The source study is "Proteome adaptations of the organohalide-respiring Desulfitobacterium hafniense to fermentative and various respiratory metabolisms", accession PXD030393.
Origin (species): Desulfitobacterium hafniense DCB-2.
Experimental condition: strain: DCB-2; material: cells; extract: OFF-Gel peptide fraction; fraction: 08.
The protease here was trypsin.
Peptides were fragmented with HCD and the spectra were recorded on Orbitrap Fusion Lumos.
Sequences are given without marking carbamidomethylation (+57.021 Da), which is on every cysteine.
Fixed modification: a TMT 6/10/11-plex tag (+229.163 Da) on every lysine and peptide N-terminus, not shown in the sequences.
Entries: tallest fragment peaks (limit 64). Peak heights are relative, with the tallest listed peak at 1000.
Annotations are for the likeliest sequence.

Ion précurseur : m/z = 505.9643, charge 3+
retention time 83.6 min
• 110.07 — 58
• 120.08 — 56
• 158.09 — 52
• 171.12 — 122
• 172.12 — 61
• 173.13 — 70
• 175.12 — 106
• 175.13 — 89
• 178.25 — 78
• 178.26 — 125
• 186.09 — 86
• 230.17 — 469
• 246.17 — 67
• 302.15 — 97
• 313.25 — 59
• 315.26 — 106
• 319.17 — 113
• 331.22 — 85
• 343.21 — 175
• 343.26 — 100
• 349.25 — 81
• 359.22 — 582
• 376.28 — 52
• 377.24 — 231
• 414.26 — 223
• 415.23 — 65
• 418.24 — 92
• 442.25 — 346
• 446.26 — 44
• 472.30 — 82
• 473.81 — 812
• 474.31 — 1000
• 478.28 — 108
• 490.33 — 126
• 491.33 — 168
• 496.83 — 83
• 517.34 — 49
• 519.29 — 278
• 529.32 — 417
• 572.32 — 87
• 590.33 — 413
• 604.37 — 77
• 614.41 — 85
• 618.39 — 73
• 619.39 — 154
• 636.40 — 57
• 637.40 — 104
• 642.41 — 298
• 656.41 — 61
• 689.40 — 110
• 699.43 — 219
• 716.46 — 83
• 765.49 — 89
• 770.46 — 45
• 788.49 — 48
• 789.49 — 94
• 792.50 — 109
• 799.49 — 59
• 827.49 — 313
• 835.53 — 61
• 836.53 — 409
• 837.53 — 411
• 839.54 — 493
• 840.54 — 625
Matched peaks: y1+ 175.12, y3+ 319.17, y4+ 418.24, y5+ 519.29, y6+ 590.33, y7+ 689.40, b1+ 359.22, b2+ 472.30, b3+ 529.32, b4+ 642.41, b5+ 699.43, b6+ 827.49, y1-NH3+ 158.09, y3-NH3+ 302.15, y6-H2O+ 572.32, a1+ 331.22, a4+ 614.41, a6+ 799.49, cleaved tag 230.17
Rank 1: ELGLGQVATVSGR
Confidence: high, 99%
Calculated monoisotopic mass: 1514.8619 Da
Matched intensity: 34%
Bonds covered: 11 of 12
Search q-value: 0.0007
Protein's organism: Desulfitobacterium hafniense